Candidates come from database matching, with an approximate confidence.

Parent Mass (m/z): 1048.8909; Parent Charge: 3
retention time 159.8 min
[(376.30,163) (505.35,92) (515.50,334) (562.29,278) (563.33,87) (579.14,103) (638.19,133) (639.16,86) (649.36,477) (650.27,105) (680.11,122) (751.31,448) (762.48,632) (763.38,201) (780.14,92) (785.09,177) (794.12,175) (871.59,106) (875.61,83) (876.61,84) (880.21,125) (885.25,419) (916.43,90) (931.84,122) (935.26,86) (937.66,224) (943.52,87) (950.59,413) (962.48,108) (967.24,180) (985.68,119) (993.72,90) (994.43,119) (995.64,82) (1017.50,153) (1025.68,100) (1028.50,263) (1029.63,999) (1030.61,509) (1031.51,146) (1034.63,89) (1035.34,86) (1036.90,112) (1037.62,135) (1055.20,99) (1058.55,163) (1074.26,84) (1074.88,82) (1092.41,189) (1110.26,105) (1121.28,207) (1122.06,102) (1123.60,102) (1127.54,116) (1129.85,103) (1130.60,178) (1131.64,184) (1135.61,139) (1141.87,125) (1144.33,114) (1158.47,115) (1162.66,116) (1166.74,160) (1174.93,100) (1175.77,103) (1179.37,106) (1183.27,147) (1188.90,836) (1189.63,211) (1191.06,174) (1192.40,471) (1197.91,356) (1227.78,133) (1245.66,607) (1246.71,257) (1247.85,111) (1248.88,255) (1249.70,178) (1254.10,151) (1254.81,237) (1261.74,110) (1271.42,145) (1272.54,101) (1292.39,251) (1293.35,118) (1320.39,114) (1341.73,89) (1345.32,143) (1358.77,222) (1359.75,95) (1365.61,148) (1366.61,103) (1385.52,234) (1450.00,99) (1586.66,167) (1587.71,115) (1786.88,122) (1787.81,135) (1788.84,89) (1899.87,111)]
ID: FMC[Carbamidomethyl]AQLPNPVLDSISIIDTPGILSGEK[TMT6plex]
Estimated confidence: 99%
Alternative assignments: none found
Mods: carbamidomethylation on C3 and a TMT 6/10/11-plex tag on K27; Precursor mass error: +1.9 ppm; Intensity explained: 61%; Cleavages seen: 17 of 26; From protein: EH domain-containing protein 1 (EHD1, Q9H4M9); Location: 136-162; Measured neutral mass: 3143.651 Da; Residues the ladder does not order: F1-Q5, P7-N8, P9-V10, S13-I14, S15-I16, P20-G21
Fragment matches: 376.30 y1, 505.35 y2, 562.29 y3, 649.36 y4, 762.48 y5, 875.61 y6, 1029.63 y8, 515.50 y8^2, 1130.60 y9, 1245.66 y10, 1358.77 y11, 680.11 y11^2, 780.14 y13^2, 880.21 y15^2, 937.66 y16^2, 1092.41 y19^2, 1197.91 y21^2, 1254.10 y22^2, 638.19 b5, 751.31 b6, 962.48 b8, 1158.47 b10, 794.12 b14^2, 1786.88 b16, 1899.87 b17, 950.59 b17^2, 1058.55 b19^2, 1135.61 b21^2, 1192.40 b22^2, 1248.88 b23^2, 1292.39 b24^2, 1385.52 b26^2, 1341.73 y11-NH3, 1188.90 y21-H2O^2, 885.25 b16-H2O^2, 1183.27 b22-H2O^2, 563.33 y3 M+1, 650.27 y4 M+1, 763.38 y5 M+1, 1030.61 y8 M+1, 1246.71 y10 M+1, 1359.75 y11 M+1, 1787.81 b16 M+1

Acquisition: Biological source: Homo sapiens. The peptides come from proteins digested with trypsin. Instrument: Orbitrap Fusion Lumos, CID. MS2 resolution: low (0.5 m/z tolerance).